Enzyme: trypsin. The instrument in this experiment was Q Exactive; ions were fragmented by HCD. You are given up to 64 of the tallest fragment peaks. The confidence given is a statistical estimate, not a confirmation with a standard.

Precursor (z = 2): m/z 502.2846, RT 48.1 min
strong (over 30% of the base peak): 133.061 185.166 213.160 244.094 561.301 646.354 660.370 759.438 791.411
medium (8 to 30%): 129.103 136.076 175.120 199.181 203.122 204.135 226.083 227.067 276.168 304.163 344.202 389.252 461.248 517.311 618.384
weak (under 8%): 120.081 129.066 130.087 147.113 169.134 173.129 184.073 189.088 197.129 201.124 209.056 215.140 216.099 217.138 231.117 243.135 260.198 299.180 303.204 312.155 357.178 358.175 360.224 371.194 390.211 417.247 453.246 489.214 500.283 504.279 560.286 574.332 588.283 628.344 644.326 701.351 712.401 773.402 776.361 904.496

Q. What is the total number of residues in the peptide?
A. 11 amino acid residues.

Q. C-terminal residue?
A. Lysine, i.e. K.

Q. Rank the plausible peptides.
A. VIMVGSGGVGK, probability 0.99

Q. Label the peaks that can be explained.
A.
ion	m/z
y1-H2O	129.10
y1-NH3	130.09
y1	147.11
a2	185.17
internal MV-CO	203.12
y2	204.14
b2	213.16
internal MV	231.12
y3	303.20
b3	344.20
y4	360.22
y5	417.25
y6	504.28
y7	561.30
y8	660.37
y9-H2O	773.40
y9	791.41
y10	904.50

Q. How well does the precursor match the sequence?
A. theoretical_mz=502.2839; error=+1.4 ppm.

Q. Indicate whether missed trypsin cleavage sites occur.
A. Missed cleavages: none.

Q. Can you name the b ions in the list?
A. b2 and b3.

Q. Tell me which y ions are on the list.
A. y1, y2, y3, y4, y5, y6, y7, y8, y9 and y10.